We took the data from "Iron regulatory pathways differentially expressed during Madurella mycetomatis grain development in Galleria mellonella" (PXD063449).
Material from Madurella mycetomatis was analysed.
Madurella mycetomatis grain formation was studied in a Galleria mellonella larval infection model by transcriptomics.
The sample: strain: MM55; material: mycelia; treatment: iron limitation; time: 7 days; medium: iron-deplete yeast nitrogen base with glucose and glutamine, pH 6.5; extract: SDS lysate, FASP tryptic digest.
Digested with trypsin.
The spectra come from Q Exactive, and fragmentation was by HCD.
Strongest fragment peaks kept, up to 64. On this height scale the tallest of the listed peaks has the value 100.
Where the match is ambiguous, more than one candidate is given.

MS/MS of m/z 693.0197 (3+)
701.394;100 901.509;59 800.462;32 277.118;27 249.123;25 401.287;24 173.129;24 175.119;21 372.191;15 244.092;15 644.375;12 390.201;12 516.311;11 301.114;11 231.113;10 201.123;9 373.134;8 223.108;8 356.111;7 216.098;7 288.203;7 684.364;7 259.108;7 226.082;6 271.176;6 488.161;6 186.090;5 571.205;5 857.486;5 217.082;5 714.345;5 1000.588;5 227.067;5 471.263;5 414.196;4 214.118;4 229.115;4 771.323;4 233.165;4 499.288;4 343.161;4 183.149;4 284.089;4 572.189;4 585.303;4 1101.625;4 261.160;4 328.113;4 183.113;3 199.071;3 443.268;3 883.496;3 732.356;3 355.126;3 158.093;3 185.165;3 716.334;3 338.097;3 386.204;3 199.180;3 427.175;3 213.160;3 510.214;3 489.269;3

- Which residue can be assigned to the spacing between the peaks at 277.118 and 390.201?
  With a residue mass of 113.084, leucine or isoleucine (L/I) matches the gap of 113.083.

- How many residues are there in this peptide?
  Its length is 18 residues.

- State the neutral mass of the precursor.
  2076.037 Da, where the mass equals 3 times (m/z − 1.00728).

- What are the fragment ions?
  175.119 -> y1 +R, 288.203 -> y2 +L, 401.287 -> y3 +L, 516.311 -> y4 +D, 644.375 -> y5 +Q, 701.394 -> y6 +G, 800.462 -> y7 +V, 901.509 -> y8 +T, 1101.625 -> y10 +TV, 277.118 -> b2 +EF, 390.201 -> b3 +L, 489.269 -> b4 +V, 732.356 -> b6 +NE, 158.093 -> y1-NH3, 271.176 -> y2-NH3, 499.288 -> y4-NH3, 684.364 -> y6-NH3, 883.496 -> y8-H2O, 259.108 -> b2-H2O, 372.191 -> b3-H2O, 471.263 -> b4-H2O, 585.303 -> b5-H2O, 714.345 -> b6-H2O, 249.123 -> a2, 173.129 -> int TV-CO, 183.113 -> int TV-H2O, 185.165 -> int LV-CO, 199.071 -> int DT-H2O, 201.123 -> int TV, 213.160 -> int LV, 214.118 -> int VN, 216.098 -> int NE-CO, 217.082 -> int DT, 226.082 -> int NE-H2O, 233.165 -> int FL-CO, 244.092 -> int NE, 261.160 -> int FL, 301.114 -> int GQD, 343.161 -> int VNE, 355.126 -> int NEE-H2O, 373.134 -> int NEE, 386.204 -> int TVGQ, 414.196 -> int GQDL, 488.161 -> int NEED

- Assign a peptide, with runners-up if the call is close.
  EFLVNEEDTVTVGQDLLR (0.99)

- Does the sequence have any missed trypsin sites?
  Missed sites: 0.